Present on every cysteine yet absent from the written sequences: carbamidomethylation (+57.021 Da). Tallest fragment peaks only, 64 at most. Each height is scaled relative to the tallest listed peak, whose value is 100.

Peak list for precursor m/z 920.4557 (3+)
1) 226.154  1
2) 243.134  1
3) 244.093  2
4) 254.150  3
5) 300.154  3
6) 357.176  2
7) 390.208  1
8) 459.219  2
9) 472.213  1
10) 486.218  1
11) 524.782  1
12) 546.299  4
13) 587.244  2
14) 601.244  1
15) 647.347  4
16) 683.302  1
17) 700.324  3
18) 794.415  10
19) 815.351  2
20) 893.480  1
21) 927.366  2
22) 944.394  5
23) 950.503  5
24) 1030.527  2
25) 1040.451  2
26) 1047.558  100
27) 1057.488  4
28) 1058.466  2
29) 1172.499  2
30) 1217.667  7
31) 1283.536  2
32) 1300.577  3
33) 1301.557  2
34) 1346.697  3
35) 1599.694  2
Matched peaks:
* 390.21 = y3 +TNR
* 546.30 = y5 +GV
* 647.35 = y6 +T
* 794.42 = y7 +F
* 893.48 = y8 +V
* 950.50 = y9 +G
* 1047.56 = y10 +P
* 1217.67 = y12 +GI
* 1346.70 = y13 +E
* 1030.53 = y19++
* 472.21 = b4
* 587.24 = b5 +D
* 700.32 = b6 +L
* 815.35 = b7 +D
* 944.39 = b8 +E
* 1057.49 = b9 +I
* 1172.50 = b10 +D
* 1300.58 = b11 +Q
* 1599.69 = b14 +LEG
* 683.30 = b6-NH3
* 927.37 = b8-NH3
* 1040.45 = b9-NH3
* 1283.54 = b11-NH3
* 243.13 = int EI
* 244.09 = int QD
* 254.15 = int PGV
* 300.15 = int LEG
* 357.18 = int QDL
* 486.22 = int EIDQ
First choice: TQNQDLDEIDQLEGIPGVFTGVTNR
Match confidence: confident
PTMs: none | Molecular formula: C117H187N33O44 | Explained intensity: 95% | Backbone bonds with an ion: 18 of 24 | Source protein: TFIID subunit TAF5 NTD2 domain-containing protein (SMACR_04450, A0A8S8ZYJ8)

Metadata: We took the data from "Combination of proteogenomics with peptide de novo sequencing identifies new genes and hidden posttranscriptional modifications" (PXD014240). The sample was prepared from Sordaria macrospora. Digestion was done with trypsin.